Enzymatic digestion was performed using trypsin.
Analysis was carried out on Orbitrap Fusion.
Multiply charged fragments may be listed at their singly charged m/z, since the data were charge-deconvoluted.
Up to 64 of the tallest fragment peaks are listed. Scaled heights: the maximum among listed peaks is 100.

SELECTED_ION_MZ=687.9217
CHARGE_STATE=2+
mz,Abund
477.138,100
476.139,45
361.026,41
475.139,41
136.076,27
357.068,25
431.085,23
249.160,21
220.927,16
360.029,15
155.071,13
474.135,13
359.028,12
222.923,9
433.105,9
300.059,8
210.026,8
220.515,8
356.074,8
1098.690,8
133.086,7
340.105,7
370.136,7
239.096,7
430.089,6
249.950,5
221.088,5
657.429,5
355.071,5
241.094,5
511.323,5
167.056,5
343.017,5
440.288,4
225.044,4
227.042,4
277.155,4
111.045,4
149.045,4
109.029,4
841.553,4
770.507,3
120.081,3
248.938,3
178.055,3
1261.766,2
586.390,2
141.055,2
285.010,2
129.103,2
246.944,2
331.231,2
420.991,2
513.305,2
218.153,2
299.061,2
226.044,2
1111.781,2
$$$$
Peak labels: 136.076: Imm-Y, 249.160: a(2)+, 1098.690: y(12)+, 657.429: y(7)+, 277.155: b(2)+, 841.553: y(9)+, 770.507: y(8)+, 1261.766: y(13)+, 586.390: y(6)+, 129.103: y(1)-H2O+, 331.231: y(3)+, 218.153: y(2)+
Top candidate: LYGSLALAALALAK
How sure: fairly high, 90%
Also possible: none close
Molecular formula: C65H111N15O17; Calculated mass: 1373.8282 Da; Intensity explained: 14%; Bond coverage: 8 of 13; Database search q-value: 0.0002; Observed mass: 1373.829 Da; Order not fixed by the main ion series: G3-L5, A9-A11, A13-K14